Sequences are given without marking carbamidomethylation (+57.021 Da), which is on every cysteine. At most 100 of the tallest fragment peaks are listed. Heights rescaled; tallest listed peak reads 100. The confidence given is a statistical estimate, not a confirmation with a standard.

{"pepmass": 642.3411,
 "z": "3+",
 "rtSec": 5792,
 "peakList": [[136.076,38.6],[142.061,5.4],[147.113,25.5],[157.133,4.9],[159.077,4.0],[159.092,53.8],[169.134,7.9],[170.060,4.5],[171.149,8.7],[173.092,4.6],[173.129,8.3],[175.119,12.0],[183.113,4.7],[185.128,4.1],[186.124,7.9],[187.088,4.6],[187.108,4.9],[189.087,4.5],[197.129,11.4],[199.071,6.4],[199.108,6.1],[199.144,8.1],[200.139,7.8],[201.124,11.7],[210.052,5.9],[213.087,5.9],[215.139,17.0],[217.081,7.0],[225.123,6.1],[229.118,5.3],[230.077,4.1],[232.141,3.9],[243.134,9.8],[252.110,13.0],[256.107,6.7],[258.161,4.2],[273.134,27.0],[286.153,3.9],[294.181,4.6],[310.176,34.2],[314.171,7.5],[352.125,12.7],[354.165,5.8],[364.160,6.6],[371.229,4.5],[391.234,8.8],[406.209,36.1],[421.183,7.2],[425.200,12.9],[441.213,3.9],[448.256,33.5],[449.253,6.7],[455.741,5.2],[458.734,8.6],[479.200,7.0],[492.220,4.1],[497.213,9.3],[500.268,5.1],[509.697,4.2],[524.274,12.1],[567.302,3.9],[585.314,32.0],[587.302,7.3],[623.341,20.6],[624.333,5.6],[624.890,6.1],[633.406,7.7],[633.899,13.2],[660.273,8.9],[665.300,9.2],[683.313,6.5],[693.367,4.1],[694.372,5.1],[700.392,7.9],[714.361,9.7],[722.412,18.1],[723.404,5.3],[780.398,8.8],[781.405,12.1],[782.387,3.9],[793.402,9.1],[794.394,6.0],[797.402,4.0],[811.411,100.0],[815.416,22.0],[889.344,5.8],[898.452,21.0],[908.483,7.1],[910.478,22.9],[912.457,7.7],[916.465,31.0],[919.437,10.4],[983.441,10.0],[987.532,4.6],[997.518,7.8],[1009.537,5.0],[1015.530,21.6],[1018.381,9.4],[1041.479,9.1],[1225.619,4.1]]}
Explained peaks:
147.113,y(1)
294.181,y(2)
391.234,y(3)
448.256,y(4)
585.314,y(5)
714.361,y(6)
811.411,y(7)
406.209,y(7)^2
910.478,y(8)
455.741,y(8)^2
1009.537,y(9)
1225.619,y(11)
371.229,b(3)
500.268,b(4)
587.302,b(5)
700.392,b(6)
815.416,b(7)
916.465,b(8)
458.734,b(8)^2
1015.530,b(9)
793.402,y(7)-H2O
797.402,b(7)-H2O
898.452,b(8)-H2O
997.518,b(9)-H2O
987.532,a(9)
364.160,internal PEH
421.183,internal PEHG
665.300,internal PEHGPF
Best candidate: KIEESLDTVVPEHGPFK (prob. 99%)
PTMs: none; Chemical formula: C87H137N21O28; Error: +3.8 ppm; Share of listed intensity explained: 41%; Protein: FErroChelatase-Like (fecl-1, G5EBW5); Location: 103-119; Organism: Caenorhabditis elegans; Order not shown by the fragments: K1-E3

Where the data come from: The study covers Caenorhabditis elegans and Homo sapiens. Proteins were cut into peptides with trypsin. Acquisition details: instrument Q Exactive HF, fragmentation HCD.